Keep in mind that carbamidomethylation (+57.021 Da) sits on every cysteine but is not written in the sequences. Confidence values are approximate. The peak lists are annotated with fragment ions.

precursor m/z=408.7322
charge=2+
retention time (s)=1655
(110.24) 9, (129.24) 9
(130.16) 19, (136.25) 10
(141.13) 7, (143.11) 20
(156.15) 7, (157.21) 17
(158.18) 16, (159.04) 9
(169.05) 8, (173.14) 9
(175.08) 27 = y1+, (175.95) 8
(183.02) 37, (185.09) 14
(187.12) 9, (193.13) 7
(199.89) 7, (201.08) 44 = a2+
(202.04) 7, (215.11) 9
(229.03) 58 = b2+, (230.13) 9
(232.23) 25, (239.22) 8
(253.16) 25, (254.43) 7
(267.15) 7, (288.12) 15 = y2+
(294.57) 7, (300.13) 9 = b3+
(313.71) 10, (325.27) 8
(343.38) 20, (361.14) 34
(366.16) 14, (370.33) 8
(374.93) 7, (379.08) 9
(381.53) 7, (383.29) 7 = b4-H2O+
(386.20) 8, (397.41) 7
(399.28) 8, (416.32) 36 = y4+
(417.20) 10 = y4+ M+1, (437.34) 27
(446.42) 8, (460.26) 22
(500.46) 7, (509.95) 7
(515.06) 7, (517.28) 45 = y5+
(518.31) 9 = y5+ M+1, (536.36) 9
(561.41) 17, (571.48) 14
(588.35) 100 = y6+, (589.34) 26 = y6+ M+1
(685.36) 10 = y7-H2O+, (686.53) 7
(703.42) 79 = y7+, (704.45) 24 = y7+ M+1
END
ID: IDATGAIR
Match probability: 99%
Modifications: none | Monoisotopic mass: 815.4501 Da | Explained intensity: 46% | Bond coverage: 6 of 7 | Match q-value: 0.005

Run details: Sample origin: Methylorubrum extorquens PA1. Sample conditions: strain: PA1; material: bacterial cells; setting: in planta (Arabidopsis thaliana phyllosphere). The proteins underwent trypsin digestion. Peptides were fragmented with HCD and the spectra were recorded on Orbitrap Fusion. Expect fragment mass errors of up to 0.5 m/z.